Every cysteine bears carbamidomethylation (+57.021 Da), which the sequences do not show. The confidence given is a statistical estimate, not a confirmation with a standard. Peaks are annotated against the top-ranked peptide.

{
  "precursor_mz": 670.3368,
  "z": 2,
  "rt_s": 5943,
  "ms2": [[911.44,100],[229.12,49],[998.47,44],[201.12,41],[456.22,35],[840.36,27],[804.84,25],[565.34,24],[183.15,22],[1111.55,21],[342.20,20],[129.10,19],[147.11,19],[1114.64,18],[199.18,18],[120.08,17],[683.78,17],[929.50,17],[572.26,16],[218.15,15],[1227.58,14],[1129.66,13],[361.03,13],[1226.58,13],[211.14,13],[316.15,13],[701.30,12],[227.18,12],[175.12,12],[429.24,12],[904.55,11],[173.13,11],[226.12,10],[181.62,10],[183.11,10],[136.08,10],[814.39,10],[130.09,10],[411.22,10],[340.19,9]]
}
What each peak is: 911.44 [y7] | 229.12 [b2] | 998.47 [y8] | 201.12 [a2] | 456.22 [y7^2] | 183.15 [int(PL-CO)] | 1111.55 [y9] | 342.20 [b3] | 129.10 [y1-H2O] | 147.11 [y1] | 572.26 [y4] | 1227.58 [y10 13C] | 1226.58 [y10] | 211.14 [int(PL)] | 316.15 [int(DLS)] | 701.30 [y5] | 429.24 [b4] | 136.08 [imm Y] | 814.39 [y6] | 130.09 [y1-NH3] | 411.22 [b4-H2O] | 340.19 [int(PLE)]
Call: LDLSPLEYMMK
Certainty: 0.99
PTMs: none
Chemical formula: C60H98N12O18S2
Precursor error: +2.0 ppm
Intensity explained: 65%
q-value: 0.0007
Measured neutral mass: 1338.659 Da
Stretches of unproven order: Y8-M10

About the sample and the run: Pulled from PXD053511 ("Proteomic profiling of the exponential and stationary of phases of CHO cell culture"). The sample analysed here came from Cricetulus griseus. Sample conditions: strain: CHO-K1GS (non-antibody producing); material: cell pellet; medium: CD FortiCHO with 4 mM L-glutamine; treatment: cycloheximide before harvest; dose: 100 µg/ml for 5 min; time: 96 h (exponential phase). The digestion used trypsin. The spectra come from Orbitrap Eclipse, and fragmentation was by HCD.